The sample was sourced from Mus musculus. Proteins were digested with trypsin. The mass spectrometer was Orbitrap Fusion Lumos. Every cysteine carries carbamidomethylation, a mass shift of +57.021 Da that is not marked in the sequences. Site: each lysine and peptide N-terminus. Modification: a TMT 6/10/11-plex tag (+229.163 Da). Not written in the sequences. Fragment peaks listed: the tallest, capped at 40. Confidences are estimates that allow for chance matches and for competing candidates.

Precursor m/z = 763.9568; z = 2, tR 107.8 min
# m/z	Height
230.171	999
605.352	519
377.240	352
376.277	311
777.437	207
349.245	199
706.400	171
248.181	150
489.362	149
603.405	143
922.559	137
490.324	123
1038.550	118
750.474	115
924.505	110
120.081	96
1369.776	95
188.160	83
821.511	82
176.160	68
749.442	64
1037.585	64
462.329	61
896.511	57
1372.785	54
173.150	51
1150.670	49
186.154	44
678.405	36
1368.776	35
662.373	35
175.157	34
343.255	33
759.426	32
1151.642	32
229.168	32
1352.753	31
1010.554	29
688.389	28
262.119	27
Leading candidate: FLDTAFNLK
Match probability: 99%
PTMs: only the fixed ones
Molecular formula: C67[13C]8H117N13[15N]2O18
Intensity explained: 85%
Source protein: 2-oxoglutarate dehydrogenase-like, mitochondrial (Ogdhl, E9Q7L0)
Observed mass: 1525.899 Da
Interpreted peaks: 120.08 (imm(F)) | 230.17 (cleaved tag) | 262.12 (internal FN) | 349.25 (a1) | 376.28 (y1) | 377.24 (b1) | 462.33 (a2) | 489.36 (y2) | 490.32 (b2) | 603.41 (y3) | 605.35 (b3) | 678.41 (a4) | 688.39 (b4-H2O) | 706.40 (b4) | 749.44 (a5) | 750.47 (y4) | 759.43 (b5-H2O) | 777.44 (b5) | 821.51 (y5) | 896.51 (a6) | 922.56 (y6) | 924.51 (b6) | 1010.55 (a7) | 1037.59 (y7) | 1038.55 (b7) | 1150.67 (y8) | 1151.64 (b8)